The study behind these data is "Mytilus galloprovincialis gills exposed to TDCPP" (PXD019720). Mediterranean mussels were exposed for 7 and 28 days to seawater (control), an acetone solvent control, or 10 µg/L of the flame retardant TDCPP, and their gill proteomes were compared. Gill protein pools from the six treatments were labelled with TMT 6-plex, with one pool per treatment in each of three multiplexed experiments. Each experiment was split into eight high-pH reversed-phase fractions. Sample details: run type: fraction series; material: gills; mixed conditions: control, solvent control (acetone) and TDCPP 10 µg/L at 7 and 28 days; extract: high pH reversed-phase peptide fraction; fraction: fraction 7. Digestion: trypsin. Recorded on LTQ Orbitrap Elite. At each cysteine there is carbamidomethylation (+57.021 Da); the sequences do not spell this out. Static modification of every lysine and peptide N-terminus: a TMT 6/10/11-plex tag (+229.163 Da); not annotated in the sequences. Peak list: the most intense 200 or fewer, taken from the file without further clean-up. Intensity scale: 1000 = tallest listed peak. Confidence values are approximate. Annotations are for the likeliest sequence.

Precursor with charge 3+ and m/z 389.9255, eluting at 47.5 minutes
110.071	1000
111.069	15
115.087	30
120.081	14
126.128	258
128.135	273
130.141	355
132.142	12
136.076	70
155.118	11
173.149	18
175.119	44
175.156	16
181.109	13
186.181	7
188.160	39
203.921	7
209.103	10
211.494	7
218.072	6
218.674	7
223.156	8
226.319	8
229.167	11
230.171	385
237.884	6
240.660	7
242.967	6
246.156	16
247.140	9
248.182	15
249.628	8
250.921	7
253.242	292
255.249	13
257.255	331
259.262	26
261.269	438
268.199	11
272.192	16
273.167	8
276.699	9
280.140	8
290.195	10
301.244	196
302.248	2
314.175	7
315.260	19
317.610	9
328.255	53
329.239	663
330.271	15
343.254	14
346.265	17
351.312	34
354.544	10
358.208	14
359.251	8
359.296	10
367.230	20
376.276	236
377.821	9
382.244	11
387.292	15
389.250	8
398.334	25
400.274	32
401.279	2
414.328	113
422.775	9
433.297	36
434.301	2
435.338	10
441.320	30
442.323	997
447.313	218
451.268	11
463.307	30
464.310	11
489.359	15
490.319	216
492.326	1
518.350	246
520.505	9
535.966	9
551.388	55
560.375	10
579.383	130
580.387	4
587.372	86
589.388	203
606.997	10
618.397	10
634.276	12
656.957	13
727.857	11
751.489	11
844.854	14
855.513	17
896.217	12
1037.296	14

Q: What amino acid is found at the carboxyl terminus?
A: Lysine (K).

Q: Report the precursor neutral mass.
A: It is 1166.755 Da, since (m/z − 1.00728) × 3 gives that value.

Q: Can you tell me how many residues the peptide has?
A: It has 7 residues.

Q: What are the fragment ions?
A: 376.276 is y1 +K; 447.313 is y2 +A; 518.350 is y3 +A; 589.388 is y4 +A; 329.239 is b1 +V; 579.383 is b3 +HI; 290.195 is b3++; 359.251 is y1-NH3; 301.244 is a1; 551.388 is a3; 110.071 is imm. H; 230.171 is tag ion; 126.128 is reporter ion; 128.135 is reporter ion; 130.141 is reporter ion; 302.248 is a1 M+1; 580.387 is b3 M+1

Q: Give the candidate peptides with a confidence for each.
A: VHIAAAK [high, 90%]; else VIHAAAK [very low, 5%]